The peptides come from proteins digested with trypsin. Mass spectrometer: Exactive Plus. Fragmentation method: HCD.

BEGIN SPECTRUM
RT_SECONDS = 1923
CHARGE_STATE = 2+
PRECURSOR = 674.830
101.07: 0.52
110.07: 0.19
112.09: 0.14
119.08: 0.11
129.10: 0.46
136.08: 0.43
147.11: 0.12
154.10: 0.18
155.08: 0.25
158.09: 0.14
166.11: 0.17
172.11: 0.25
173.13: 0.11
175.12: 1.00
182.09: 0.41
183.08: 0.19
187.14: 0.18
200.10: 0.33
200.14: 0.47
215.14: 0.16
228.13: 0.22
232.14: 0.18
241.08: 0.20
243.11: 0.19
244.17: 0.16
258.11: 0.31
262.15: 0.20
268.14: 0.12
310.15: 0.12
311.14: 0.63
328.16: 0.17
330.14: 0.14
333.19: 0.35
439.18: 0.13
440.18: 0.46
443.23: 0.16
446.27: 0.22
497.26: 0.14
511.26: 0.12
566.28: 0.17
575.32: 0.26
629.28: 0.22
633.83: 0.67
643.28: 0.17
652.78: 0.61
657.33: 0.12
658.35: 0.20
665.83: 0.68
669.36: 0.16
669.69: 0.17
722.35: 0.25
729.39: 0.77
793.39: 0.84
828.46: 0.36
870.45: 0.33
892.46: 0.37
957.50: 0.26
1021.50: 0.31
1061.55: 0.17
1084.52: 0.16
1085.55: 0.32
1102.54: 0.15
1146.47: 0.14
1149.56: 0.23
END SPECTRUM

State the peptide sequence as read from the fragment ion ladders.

The neutral mass calculated from the precursor m/z 674.830 and charge 2+ is 1347.645 Da.

y series from the C-terminal end, starting value H2O + H+ (19.018):
y1 175.12: +156.10 = R
y2 262.15: +87.03 = S
y3 333.19: +71.04 = A
y4 446.27: +113.08 = L/I
y5 575.32: +129.05 = E
y6 722.35: +147.03 = M(+15.99)
y7 793.39: +71.04 = A
y8 892.46: +99.07 = V
y9 1021.50: +129.04 = E
y10 1149.56: +128.06 = Q
From the end of the y ladder to the whole peptide (MH+): 199.09 = a gap consistent with A + Q

b-ion series, N-terminus onward, starting at 1.007 (a proton):
b2 200.10: +199.09 = a gap consistent with A + Q
b3 328.16: +128.06 = Q

These singly charged ions give only part of the sequence: [199.09]QEVAM[Oxidation]ELASR. Any L could be I.

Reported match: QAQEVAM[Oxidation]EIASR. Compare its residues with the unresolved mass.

199.09 = QA (calculated 199.096)
Calculated mass 1347.645 Da; observed 1347.645 Da.

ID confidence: very high, 99%
Peak assignments: a1 (101.07), imm. R-NH3 (112.09), y1-NH3 (158.09), a2 (172.11), y1 (175.12), b2-H2O (182.09), b2-NH3 (183.08), b2 (200.10), int(QE) (258.11), y2 (262.15), b3-H2O (310.15), b3-NH3 (311.14), b3 (328.16), y3 (333.19), b4-NH3 (440.18), y4 (446.27), y10-H2O(2+) (566.28), y5 (575.32), y6-CH4SO (658.35), prec-H2O(2+) (665.83), y6 (722.35), y7-CH4SO (729.39), y7 (793.39), y8-CH4SO (828.46), y8 (892.46), y9-CH4SO (957.50), y9 (1021.50), y10-CH4SO (1085.55), y10 (1149.56)